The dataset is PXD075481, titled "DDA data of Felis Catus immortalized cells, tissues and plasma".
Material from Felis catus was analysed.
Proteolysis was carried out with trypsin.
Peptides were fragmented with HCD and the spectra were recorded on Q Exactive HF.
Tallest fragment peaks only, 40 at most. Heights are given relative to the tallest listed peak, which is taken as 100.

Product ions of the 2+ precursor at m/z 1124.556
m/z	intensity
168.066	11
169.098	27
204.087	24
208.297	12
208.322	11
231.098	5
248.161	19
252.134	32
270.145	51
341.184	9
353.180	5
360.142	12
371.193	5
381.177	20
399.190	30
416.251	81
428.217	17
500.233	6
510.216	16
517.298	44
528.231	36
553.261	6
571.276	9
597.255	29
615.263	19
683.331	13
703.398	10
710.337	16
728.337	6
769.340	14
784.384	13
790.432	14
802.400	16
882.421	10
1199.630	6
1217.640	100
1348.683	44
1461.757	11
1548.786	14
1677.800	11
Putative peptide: ATPATEESIMPTTQSSVTPATK
ID confidence: secure
Also possible: none
Mods: none | Elemental formula: C94H158N24O37S | Monoisotopic mass: 2247.0940 Da | Matched intensity: 75% | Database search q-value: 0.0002 | Protein match: CaM kinase like vesicle associated (CAMKV, A0ABI7ZD31) | Residues the ladder does not order: A1-P3, T5-E6, P11-Q14, S16-V17, P19-A20, T21-K22
Annotated peaks:
- y_2 +TK, 248.161
- y_4 +PA, 416.251
- y_5 +T, 517.298
- y_7 +SV, 703.398
- y_8 +S, 790.432
- y_12, 1217.640
- y_13 +M, 1348.683
- y_14 +I, 1461.757
- y_15 +S, 1548.786
- b_3 +ATP, 270.145
- b_4 +A, 341.184
- b_6 +TE, 571.276
- y_12-H2O, 1199.630
- b_3-H2O, 252.134
- b_6-H2O, 553.261
- b_8-H2O, 769.340
- b_9-H2O, 882.421
- internal-PA, 169.098
- internal-TE, 231.098
- internal-TEE, 360.142
- internal-TPAT, 371.193
- internal-PATE, 399.190
- internal-PTTQ, 428.217
- internal-PATEE, 528.231
- internal-PATEES, 615.263